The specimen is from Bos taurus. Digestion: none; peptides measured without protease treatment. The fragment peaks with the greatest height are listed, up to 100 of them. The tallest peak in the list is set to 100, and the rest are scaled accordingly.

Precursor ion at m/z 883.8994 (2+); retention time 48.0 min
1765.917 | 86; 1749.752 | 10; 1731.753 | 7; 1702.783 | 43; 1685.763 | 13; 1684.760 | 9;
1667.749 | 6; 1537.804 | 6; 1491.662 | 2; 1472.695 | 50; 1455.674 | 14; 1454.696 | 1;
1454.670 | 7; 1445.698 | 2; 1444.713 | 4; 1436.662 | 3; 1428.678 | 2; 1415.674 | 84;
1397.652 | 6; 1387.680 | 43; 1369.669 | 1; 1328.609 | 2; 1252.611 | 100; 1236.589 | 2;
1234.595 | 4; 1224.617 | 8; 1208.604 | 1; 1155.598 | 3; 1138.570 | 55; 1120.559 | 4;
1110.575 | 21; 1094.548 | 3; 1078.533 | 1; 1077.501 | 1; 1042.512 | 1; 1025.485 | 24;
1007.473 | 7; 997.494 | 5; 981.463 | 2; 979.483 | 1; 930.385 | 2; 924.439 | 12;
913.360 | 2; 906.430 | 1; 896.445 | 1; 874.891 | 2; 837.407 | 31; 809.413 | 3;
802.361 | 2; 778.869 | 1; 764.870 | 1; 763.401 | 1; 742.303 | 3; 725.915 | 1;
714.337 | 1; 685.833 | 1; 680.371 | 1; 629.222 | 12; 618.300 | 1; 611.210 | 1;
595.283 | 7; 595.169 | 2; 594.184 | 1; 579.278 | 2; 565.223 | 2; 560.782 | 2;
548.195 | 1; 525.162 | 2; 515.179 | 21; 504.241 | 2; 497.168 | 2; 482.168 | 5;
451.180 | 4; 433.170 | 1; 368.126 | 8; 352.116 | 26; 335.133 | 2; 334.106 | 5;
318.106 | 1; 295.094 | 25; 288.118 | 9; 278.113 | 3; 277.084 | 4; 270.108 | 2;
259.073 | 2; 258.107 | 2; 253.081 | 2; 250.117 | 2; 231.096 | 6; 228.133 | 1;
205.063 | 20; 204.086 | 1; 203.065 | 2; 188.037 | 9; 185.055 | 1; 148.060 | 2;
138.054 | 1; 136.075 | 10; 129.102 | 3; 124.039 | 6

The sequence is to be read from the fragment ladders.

Given a precursor m/z of 883.8994 and a charge of 2+, the neutral mass equals 1765.784 Da.

The y ladder begins at 19.018 (water plus a proton) and is read from the C-terminus:
y1 148.060: +129.042 = E
y2 295.094: +147.034 = M(+15.99)
y3 352.116: +57.022 = G
y4 515.179: +163.063 = Y
y5 629.222: +114.043 = N
y6 742.303: +113.081 = L/I
y8 930.385: +188.082 = a gap, perhaps S + T
y? 1328.609: +398.224 = a gap that this step does not resolve
y? 1491.662: +163.053 = Y
Going from the last y ion to the whole peptide (MH+): 275.13 = a gap, perhaps F + Q, or K + M(+15.99)

For the b series, read from the N-terminus and start from a proton (1.007):
b? 595.283: +594.276 = a gap that this step does not resolve
b? 837.407: +242.124 = a gap, perhaps E + L/I, or K + N
b? 924.439: +87.032 = S
b? 1025.485: +101.046 = T
b? 1138.570: +113.085 = L/I
b? 1252.611: +114.041 = N
b? 1415.674: +163.063 = Y
b? 1472.695: +57.021 = G
The gap from the last b ion to the whole peptide (MH+, less water) is 276.09, which corresponds to a gap, perhaps E + M(+15.99)

From b 595.283, y 1328.609 and the neutral mass: 156.09 = R

Sequence with mass gaps: <275.13>YR<242.124>STLNYGM(+15.99)E. Leu and Ile weigh the same, so both are written L.

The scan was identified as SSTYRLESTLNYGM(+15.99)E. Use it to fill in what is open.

The gap of 275.13 is SST, calculated 275.112.
The gap of 242.124 is LE, calculated 242.127.
The peptide's calculated mass is 1765.783 Da.

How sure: 0.99
Annotation: 136.075 = immonium Y | 148.060 = y1 | 205.063 = internal GM(+15.99) | 228.133 = internal LN | 231.096 = y2-CH4SO | 250.117 = internal NY-CO | 258.107 = b3-H2O | 277.084 = y2-H2O | 278.113 = internal NY | 288.118 = y3-CH4SO | 295.094 = y2 | 334.106 = y3-H2O | 335.133 = internal NYG | 352.116 = y3 | 368.126 = internal YGM(+15.99) | 451.180 = y4-CH4SO | 482.168 = internal NYGM(+15.99) | 497.168 = y4-H2O | 504.241 = b9-H2O++ | 515.179 = y4 | 560.782 = b10-H2O++ | 565.223 = y5-CH4SO | 595.283 = b5 | 611.210 = y5-H2O | 618.300 = b11-NH3++ | 629.222 = y5 | 742.303 = y6 | 809.413 = a7 | 837.407 = b7 | 874.891 = p-H2O++ | 896.445 = a8 | 906.430 = b8-H2O | 913.360 = y8-NH3 | 924.439 = b8 | 930.385 = y8 | 997.494 = a9 | 1007.473 = b9-H2O | 1025.485 = b9 | 1110.575 = a10 | 1120.559 = b10-H2O | 1138.570 = b10 | 1224.617 = a11 | 1234.595 = b11-H2O | 1252.611 = b11 | 1328.609 = y11 | 1387.680 = a12 | 1397.652 = b12-H2O | 1415.674 = b12 | 1454.696 = b13-H2O | 1455.674 = b13-NH3 | 1472.695 = b13 | 1491.662 = y12